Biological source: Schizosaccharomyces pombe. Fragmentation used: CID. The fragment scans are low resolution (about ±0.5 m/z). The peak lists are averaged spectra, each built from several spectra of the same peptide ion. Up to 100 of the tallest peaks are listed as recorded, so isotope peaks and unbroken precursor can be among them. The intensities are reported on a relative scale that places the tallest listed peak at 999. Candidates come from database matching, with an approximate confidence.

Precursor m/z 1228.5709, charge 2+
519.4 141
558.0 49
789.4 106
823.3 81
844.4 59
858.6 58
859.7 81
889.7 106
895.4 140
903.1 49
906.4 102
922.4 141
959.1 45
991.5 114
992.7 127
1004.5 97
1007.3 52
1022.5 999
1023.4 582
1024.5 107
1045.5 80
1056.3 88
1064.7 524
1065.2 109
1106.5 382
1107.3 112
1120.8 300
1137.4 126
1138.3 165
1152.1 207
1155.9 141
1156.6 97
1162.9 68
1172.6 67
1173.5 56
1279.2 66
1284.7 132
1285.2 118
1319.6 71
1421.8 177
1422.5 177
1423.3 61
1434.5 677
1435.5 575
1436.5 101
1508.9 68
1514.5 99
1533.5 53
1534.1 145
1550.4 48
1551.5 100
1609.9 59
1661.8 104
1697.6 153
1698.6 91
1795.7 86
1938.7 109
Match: SGALPWFFEHFDPENYSVWK
Confidence in the match: high, 99%
Other contenders: nothing close
PTMs: none; Elemental formula: C120H154N26O31; Theoretical neutral mass: 2455.1273 Da; Cleavages seen: 10 of 19; From protein: Elongation factor 1-gamma (tef3, P40921); Residues: 279-298; Protein's organism: Schizosaccharomyces pombe
Assigned peaks: [(519.4, "y4"), (906.4, "b8"), (1004.5, "y8-H2O"), (1022.5, "y8"), (1023.4, "y8 13C"), (1064.7, "y16++"), (1120.8, "y17++"), (1137.4, "y9"), (1156.6, "y18++"), (1172.6, "b10"), (1173.5, "b10 13C"), (1284.7, "y10"), (1319.6, "b11"), (1421.8, "y11"), (1434.5, "b12"), (1435.5, "b12 13C"), (1533.5, "y12-NH3"), (1697.6, "y13"), (1698.6, "y13 13C")]